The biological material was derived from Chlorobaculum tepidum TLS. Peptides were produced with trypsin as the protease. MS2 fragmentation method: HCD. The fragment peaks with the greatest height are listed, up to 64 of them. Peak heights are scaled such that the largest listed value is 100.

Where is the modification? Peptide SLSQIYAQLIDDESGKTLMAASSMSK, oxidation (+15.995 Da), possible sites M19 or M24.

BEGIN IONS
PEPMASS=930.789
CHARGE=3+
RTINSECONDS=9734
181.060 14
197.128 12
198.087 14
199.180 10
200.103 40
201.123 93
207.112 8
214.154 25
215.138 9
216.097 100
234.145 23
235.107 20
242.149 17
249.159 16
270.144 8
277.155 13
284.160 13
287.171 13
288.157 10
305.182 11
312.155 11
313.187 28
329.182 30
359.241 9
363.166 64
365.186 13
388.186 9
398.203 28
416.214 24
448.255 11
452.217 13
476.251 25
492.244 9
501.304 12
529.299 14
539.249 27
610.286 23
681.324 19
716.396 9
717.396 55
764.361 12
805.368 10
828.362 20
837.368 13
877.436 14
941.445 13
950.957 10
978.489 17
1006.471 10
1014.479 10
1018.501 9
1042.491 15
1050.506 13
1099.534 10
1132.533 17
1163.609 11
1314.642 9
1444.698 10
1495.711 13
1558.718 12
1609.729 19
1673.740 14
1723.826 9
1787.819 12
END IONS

Modification at M19 explains y5 at 539.249, y6 at 610.286 and y7 at 681.324; modification at M24 does not. site: M19 | peptide: SLSQIYAQLIDDESGKTLM[Oxidation]AASSMSK.

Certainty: 99%
Peak identities:
b2	201.123
y2	234.145
b3-H2O	270.144
int(GKT)	287.171
b3	288.157
int(AQL)	313.187
int(LSQ)	329.182
int(YAQ)	363.166
y3	365.186
b4-H2O	398.203
b4	416.214
y4	452.217
int(QIYA)	476.251
int(SQIY)	492.244
a5	501.304
b5	529.299
y5	539.249
y6	610.286
y7	681.324
y8-CH4SO	764.361
y16-CH4SO^2	805.368
y8	828.362
y16^2	837.368
y9	941.445
y10-CH4SO	978.489
y19^2	1014.479
y10	1042.491
y12-CH4SO	1163.609
y13	1314.642
y15	1558.718
y16-CH4SO	1609.729
y16	1673.740